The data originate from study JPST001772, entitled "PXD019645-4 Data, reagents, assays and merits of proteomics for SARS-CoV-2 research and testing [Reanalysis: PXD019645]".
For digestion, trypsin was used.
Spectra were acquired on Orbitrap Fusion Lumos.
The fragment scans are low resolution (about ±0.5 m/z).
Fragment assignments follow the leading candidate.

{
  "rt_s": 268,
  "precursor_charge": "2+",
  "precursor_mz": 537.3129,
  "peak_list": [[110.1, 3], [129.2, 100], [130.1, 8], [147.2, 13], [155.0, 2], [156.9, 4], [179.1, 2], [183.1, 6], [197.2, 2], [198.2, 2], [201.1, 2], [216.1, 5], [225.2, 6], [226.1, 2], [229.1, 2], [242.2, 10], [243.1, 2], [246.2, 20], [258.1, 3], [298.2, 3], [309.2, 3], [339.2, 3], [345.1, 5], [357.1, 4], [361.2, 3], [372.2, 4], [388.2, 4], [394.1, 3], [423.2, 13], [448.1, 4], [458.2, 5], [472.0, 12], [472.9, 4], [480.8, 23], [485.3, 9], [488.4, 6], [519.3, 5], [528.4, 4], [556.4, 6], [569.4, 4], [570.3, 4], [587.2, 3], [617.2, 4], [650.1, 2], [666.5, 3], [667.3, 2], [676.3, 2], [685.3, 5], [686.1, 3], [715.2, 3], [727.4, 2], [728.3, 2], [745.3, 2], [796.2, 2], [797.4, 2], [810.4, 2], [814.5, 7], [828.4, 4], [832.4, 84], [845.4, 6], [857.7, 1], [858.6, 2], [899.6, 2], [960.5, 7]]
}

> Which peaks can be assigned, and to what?
147.2  y(1) +K
388.2  y(4) +AGL
832.4  y(8)
242.2  b(2) +KI
357.1  b(3) +D
458.2  b(4) +T
129.2  y(1)-H2O
225.2  b(2)-NH3
339.2  b(3)-H2O
528.4  precursor-H2O++

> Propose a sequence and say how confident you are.
KIDTEVAGLK
Match probability: 0.98